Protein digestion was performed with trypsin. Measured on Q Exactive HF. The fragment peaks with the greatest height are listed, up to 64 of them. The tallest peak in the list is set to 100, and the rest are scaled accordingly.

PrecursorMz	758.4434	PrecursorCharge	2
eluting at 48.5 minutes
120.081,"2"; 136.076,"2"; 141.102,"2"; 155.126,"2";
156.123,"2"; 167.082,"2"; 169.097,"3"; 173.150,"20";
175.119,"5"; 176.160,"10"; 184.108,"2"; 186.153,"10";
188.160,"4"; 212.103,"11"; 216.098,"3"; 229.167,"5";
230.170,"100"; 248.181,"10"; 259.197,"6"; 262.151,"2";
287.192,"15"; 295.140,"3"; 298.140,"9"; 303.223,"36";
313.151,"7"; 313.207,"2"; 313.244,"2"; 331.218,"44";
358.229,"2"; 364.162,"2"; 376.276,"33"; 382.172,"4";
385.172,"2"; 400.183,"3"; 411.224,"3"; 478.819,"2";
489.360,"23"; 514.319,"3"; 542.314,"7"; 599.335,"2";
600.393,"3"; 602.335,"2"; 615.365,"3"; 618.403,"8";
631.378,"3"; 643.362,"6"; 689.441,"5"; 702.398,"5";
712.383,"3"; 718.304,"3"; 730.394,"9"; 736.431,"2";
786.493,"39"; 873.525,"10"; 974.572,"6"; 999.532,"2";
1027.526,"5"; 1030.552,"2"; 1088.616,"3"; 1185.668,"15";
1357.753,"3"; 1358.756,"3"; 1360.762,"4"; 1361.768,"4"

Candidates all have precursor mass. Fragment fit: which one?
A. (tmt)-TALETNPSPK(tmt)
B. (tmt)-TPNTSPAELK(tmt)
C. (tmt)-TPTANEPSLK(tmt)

Chosen: B ((tmt)-TPNTSPAELK(tmt)).

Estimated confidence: 99%
Interpreted peaks: 376.28 is y1; 489.36 is y2; 618.40 is y3; 689.44 is y4; 786.49 is y5; 873.53 is y6; 974.57 is y7; 1088.62 is y8; 1185.67 is y9; 331.22 is b1; 542.31 is b3; 643.36 is b4; 730.39 is b5; 1027.53 is b8; 600.39 is y3-H2O; 712.38 is b5-H2O; 303.22 is a1; 514.32 is a3; 615.37 is a4; 702.40 is a5; 999.53 is a8; 141.10 is PA-CO internal; 169.10 is PA internal; 184.11 is PN-CO internal; 212.10 is PN internal; 216.10 is NT internal; 295.14 is PNT-H2O internal; 298.14 is PAE internal; 313.15 is PNT internal; 385.17 is SPAE internal; 400.18 is PNTS internal; 411.22 is PAEL internal; 230.17 is tag ion